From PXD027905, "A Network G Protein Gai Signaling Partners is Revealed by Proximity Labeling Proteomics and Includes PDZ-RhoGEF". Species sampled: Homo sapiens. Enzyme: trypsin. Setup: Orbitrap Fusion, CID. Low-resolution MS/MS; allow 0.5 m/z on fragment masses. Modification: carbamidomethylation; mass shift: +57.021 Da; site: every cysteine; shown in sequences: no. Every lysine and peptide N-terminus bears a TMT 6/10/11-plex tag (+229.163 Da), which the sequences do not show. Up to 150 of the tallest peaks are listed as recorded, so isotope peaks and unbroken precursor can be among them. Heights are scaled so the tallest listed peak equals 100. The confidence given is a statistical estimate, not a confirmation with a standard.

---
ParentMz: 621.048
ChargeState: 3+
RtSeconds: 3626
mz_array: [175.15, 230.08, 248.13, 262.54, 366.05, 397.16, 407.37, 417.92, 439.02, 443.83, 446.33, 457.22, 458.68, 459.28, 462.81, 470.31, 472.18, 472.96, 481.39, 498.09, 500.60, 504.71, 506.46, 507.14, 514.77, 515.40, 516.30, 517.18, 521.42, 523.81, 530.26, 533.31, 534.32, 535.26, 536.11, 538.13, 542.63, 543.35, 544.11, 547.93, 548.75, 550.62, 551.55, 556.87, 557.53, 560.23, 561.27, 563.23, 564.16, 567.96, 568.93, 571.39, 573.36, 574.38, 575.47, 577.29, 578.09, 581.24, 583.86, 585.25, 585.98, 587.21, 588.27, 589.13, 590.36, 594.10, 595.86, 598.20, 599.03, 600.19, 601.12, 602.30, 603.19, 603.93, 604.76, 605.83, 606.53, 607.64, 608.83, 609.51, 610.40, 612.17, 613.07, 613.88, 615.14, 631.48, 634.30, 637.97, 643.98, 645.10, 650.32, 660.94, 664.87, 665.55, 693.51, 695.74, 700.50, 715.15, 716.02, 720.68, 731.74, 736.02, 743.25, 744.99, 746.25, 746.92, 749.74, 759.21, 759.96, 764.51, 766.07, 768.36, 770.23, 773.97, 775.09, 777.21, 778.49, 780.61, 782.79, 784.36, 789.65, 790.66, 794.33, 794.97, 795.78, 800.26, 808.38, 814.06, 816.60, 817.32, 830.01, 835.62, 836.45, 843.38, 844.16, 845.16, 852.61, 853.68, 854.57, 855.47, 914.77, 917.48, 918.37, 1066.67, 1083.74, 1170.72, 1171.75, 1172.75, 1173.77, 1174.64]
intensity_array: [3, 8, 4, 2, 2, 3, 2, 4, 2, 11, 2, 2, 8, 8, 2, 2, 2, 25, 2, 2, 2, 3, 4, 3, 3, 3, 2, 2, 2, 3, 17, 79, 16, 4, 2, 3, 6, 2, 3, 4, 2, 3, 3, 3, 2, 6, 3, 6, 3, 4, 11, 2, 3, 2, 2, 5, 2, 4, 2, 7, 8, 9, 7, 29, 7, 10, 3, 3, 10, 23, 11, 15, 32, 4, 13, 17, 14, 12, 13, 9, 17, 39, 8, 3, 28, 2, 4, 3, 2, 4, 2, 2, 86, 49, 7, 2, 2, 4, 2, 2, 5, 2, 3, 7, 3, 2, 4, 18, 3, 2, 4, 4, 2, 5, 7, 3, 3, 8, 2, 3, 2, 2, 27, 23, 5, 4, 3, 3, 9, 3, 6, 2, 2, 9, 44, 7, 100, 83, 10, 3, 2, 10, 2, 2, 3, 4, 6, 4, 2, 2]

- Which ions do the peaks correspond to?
  - 175.15: y1
- 443.83: b6^3
- 459.28: y9^2 or y4-NH3
- 472.96: b2^2
- 530.26: b9^3
- 533.31: y5
- 534.32: y5 M+1
- 615.14: precursor-H2O^3
- 664.87: b6^2
- 759.21: b8^2
- 794.33: b9^2
- 844.16: b10^2
- 917.48: y9
- 918.37: y9 M+1

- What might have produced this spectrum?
  KKPATDGMAVR, very strong

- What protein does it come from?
  Isoform 2 of Histone deacetylase complex subunit SAP130 (SAP130, Q9H0E3-2), residues 203 to 213.

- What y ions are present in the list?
  y1, y5 and y9.

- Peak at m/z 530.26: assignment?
  The m/z 530.26 peak is b9^3, meaning the first 9 residues (KKPATDGMA), charge 3+.